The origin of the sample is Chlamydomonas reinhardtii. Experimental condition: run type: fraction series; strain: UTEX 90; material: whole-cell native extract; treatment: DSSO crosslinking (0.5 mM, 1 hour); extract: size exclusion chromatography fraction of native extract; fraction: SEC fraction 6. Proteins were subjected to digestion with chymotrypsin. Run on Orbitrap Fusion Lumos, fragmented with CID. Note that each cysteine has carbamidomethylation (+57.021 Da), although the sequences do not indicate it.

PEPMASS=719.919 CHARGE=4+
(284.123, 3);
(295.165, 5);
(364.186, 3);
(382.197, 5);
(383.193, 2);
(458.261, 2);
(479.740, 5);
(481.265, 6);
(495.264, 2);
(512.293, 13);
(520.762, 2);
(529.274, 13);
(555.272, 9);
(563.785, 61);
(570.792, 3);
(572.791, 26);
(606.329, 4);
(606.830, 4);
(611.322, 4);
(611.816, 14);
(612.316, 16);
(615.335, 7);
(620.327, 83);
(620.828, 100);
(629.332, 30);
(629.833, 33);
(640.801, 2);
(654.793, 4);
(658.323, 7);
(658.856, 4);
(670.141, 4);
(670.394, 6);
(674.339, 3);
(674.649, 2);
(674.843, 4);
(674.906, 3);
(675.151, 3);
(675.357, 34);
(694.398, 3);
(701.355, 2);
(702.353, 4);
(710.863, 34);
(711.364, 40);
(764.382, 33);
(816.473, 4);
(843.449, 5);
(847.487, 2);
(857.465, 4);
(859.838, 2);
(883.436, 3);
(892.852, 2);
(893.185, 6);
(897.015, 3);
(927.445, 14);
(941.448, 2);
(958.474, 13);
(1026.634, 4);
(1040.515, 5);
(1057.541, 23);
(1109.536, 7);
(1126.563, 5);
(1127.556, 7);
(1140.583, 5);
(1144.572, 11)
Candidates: {"SITKAIDNIKVSKDLVTNLQKTRKY": "60%", "anything else": "40%"}
Annotation: 816.473 -> y(21)(3+); 843.449 -> b(8); 847.487 -> y(14)(2+); 892.852 -> y(23)(3+); 893.185 -> y(23)(3+) 13C; 897.015 -> y(15)(2+)